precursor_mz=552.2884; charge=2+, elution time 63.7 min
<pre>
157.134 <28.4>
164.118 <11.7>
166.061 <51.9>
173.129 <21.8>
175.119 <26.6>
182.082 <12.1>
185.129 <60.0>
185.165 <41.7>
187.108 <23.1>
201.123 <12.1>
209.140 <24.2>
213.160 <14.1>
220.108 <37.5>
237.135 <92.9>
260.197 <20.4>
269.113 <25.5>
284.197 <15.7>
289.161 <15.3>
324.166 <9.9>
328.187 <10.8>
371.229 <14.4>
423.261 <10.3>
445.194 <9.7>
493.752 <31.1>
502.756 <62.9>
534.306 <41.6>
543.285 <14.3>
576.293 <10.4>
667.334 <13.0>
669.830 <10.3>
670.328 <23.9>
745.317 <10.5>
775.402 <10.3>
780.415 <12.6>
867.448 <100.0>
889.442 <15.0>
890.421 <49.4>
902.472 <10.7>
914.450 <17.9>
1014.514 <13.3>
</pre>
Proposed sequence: VHSIDEYLK
P(correct): 99%
PTMs: none; Molecular formula: C50H78N12O16; Calculated monoisotopic mass: 1102.5659 Da; Bonds covered: 6 of 8; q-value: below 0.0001; Source protein: NADH-quinone oxidoreductase subunit F (nuoF, O66841); Protein positions: 28-36; Species: Aquifex aeolicus; Neutral mass: 1102.562 Da; Residues whose order the peaks leave open: D5-E6, L8-K9
Labelled peaks: {"209.140": "a2", "237.135": "b2", "260.197": "y2", "324.166": "b3", "423.261": "y3", "445.194": "int(SIDE)", "493.752": "y8-H2O++", "502.756": "y8++", "543.285": "p-H2O++", "667.334": "y5", "780.415": "y6", "867.448": "y7"}

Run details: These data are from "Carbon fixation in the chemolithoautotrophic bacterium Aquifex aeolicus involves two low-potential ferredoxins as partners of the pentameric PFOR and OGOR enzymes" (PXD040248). Taxon: Aquifex aeolicus. Conditions of this sample: strain: VF5; material: cells; medium: SME mineral medium with thiosulfate under H2/CO2; time: late exponential phase; extract: total protein extract (5% SDS), S-Trap digestion. Protease used: trypsin. How were the spectra acquired? On Q Exactive, using HCD.